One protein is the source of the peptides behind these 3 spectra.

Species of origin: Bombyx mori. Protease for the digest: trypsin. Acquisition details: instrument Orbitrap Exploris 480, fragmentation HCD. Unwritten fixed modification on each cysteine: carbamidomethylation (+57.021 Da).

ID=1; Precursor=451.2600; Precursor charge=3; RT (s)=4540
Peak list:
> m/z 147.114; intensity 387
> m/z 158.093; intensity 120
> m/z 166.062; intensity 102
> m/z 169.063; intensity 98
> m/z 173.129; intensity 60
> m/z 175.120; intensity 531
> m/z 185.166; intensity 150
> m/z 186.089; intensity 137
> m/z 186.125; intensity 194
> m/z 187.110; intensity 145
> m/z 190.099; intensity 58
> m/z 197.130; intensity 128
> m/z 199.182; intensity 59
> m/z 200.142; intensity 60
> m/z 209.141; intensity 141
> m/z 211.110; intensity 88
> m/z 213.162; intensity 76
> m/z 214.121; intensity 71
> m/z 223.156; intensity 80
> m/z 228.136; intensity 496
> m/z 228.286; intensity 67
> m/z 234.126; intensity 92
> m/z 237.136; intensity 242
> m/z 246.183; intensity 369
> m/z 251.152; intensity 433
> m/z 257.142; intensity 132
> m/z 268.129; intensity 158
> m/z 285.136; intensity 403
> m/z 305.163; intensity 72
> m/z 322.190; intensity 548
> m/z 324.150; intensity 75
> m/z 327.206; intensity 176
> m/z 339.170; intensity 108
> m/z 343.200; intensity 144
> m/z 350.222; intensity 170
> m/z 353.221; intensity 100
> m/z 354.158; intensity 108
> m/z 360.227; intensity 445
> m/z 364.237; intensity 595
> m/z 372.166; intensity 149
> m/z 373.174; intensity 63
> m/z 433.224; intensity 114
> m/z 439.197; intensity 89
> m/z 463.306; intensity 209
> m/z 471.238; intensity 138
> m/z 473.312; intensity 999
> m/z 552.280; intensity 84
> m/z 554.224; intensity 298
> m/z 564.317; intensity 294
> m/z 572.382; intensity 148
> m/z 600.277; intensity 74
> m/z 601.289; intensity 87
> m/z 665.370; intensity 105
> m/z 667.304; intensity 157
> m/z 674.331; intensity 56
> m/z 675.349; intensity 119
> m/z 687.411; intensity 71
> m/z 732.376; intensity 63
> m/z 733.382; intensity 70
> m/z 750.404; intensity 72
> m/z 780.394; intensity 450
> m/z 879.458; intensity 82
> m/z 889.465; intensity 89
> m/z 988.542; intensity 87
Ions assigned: 147.114 is y1+ +K, 246.183 is y2+ +V, 360.227 is y3+ +N, 473.312 is y4+ +L, 572.382 is y5+ +V, 687.411 is y6+ +D, 889.465 is y8+ +SD, 988.542 is y9+ +V, 364.237 is b3+ +ILH, 463.306 is b4+ +V, 665.370 is b6+ +SD, 780.394 is b7+ +D, 879.458 is b8+ +V, 343.200 is y3-NH3+, 199.182 is a2+, 327.206 is internal VLN, 350.222 is internal LHV, 439.197 is internal HVSD
Likeliest peptide: ILHVSDDVLNVK
Assignment confidence: 95%

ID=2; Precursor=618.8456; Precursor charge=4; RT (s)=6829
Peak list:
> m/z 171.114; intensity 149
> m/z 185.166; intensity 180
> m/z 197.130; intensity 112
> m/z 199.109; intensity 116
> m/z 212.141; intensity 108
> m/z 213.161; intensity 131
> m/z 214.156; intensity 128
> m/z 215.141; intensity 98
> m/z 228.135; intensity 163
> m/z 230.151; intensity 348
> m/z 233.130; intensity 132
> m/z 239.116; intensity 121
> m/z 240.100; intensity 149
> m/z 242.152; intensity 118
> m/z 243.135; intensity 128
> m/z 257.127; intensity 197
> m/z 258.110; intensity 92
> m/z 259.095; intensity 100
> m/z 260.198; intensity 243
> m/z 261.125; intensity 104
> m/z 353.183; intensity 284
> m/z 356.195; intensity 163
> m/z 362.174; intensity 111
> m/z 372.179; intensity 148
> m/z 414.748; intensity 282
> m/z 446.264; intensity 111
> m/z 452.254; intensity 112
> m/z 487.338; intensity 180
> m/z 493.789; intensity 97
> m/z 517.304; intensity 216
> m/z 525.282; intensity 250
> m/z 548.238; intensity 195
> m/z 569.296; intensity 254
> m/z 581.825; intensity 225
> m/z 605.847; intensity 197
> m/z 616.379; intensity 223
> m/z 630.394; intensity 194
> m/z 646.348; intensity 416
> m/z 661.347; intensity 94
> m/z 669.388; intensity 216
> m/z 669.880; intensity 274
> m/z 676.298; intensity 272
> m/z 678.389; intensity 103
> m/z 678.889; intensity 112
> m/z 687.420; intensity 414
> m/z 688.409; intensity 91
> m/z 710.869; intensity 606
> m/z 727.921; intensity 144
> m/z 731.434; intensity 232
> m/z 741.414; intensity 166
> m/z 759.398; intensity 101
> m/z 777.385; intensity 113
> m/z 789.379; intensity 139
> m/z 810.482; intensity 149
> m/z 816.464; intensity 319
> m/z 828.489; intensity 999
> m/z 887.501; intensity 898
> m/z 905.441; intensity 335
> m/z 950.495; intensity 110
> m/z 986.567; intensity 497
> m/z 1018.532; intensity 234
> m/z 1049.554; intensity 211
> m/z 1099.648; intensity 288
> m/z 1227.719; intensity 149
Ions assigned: 487.338 is y4+, 616.379 is y5+ +E, 687.420 is y6+ +A, 816.464 is y7+ +E, 887.501 is y8+ +A, 986.567 is y9+ +V, 493.789 is y9++, 1099.648 is y10+ +L, 1227.719 is y11+ +Q, 678.389 is y12++ +Q, 727.921 is y13++ +V, 230.151 is b2+ +TK, 777.385 is b7+, 905.441 is b8+ +Q, 1018.532 is b9+ +L, 605.847 is y11-NH3++, 669.388 is y12-H2O++, 669.880 is y12-NH3++, 212.141 is b2-H2O+, 356.195 is internal VQQ, 362.174 is internal PYT, 548.238 is internal PYTGE, 676.298 is internal PYTGEQ, 678.889 is y12++ iso1
Likeliest peptide: TKPYTGEQLVQQLVAEAEALRK
Assignment confidence: 99%

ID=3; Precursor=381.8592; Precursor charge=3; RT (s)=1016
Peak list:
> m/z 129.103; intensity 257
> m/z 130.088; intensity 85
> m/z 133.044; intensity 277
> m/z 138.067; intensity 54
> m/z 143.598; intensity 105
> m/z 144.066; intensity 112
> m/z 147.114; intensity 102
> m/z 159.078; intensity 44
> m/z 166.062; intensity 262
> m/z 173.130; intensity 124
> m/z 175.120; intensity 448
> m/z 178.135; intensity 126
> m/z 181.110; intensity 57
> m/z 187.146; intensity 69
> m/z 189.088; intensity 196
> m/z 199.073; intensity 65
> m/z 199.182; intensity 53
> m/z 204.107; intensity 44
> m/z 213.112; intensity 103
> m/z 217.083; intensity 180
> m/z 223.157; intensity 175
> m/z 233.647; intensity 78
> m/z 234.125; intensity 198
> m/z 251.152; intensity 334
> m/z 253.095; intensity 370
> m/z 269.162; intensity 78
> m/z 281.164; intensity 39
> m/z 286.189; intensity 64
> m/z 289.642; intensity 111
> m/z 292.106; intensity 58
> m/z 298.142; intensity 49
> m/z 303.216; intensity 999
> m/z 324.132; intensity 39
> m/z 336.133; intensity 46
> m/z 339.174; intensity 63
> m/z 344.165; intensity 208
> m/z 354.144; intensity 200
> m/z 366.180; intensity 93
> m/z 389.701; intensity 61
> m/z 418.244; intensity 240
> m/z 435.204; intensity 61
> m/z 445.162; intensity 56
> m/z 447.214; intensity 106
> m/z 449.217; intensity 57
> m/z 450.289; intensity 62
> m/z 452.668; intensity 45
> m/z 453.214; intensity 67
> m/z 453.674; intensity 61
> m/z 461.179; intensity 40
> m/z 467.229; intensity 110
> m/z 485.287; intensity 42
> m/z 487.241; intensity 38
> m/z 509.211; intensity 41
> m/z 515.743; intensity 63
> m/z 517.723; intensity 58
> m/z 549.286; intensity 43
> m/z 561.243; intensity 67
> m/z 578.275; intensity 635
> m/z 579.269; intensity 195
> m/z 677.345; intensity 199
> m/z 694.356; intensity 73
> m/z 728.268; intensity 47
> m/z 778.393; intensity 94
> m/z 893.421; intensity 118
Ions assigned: 175.120 is y1+ +R, 303.216 is y2+ +K, 418.244 is y3+ +D, 578.275 is y4+ +C, 289.642 is y4++, 677.345 is y5+ +V, 339.174 is y5++, 778.393 is y6+ +T, 389.701 is y6++, 893.421 is y7+ +D, 447.214 is y7++, 515.743 is y8++ +H, 344.165 is y8+++, 251.152 is b2+ +LH, 366.180 is b3+ +D, 467.229 is b4+ +T, 286.189 is y2-NH3+, 143.598 is y2-NH3++, 449.217 is b4-H2O+, 223.157 is a2+, 189.088 is internal DT-CO, 199.073 is internal DT-H2O, 217.083 is internal DT, 253.095 is internal HD, 336.133 is internal HDT-H2O, 354.144 is internal HDT, 453.214 is internal HDTV, 133.044 is immonium C(cam)
Likeliest peptide: LHDTVCDKR
Assignment confidence: 99%

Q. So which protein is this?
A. B3/B4 tRNA-binding domain-containing protein (A0A8R1WIQ6).

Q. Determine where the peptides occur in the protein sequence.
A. ILHVSDDVLNVK (278-289), LHDTVCDKR (327-335), TKPYTGEQLVQQLVAEAEALRK (371-392).

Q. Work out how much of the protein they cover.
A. Of the 525 residues in the protein, the peptides cover 43, or 8%.